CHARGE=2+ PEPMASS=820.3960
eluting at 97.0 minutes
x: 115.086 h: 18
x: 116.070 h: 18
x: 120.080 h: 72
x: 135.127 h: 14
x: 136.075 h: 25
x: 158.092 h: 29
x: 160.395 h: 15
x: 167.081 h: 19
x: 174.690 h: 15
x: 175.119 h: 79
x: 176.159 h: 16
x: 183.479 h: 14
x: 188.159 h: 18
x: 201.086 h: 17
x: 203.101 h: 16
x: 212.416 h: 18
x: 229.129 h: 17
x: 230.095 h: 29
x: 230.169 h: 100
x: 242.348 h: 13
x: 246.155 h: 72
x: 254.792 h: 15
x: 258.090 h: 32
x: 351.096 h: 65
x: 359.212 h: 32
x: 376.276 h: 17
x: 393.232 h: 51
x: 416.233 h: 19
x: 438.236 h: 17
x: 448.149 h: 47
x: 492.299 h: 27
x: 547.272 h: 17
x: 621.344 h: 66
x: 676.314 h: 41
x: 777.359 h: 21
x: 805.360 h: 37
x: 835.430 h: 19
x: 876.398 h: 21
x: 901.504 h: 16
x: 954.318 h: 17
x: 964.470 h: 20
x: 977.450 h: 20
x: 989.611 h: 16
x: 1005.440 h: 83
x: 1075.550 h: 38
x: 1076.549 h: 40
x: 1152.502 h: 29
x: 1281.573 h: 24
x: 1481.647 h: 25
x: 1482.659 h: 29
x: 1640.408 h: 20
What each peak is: y1 (175.119) | y2 (246.155) | y7 (835.430) | y8 (964.470) | y11 (1281.573) | b1 (359.212) | b2 (416.233) | b3 (547.272) | b4 (676.314) | b5 (805.360) | b6 (876.398) | b7 (1005.440) | b8 (1152.502) | y1-17 (158.092) | y2-17 (229.129) | a5 (777.359) | imm(F) (120.080) | cleaved tag (230.169)
Rank 1: [TMT6plex]-EGMEEAEFLEAR - 0.99
Modifications: a TMT 6/10/11-plex tag on the N-terminus; Monoisotopic mass: 1638.7762 Da; Intensity explained: 47%; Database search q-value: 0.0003; Protein: Tubulin alpha chain-like 3 (TUBAL3, A6NHL2); Taxon: Homo sapiens

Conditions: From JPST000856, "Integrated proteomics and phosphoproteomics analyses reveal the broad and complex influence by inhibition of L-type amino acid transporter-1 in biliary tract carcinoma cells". The sample is from Homo sapiens. Conditions of this sample: strain: KKU-100; material: biliary tract cancer cells; extract: whole proteome. The digestion used trypsin. These spectra were measured on Q Exactive.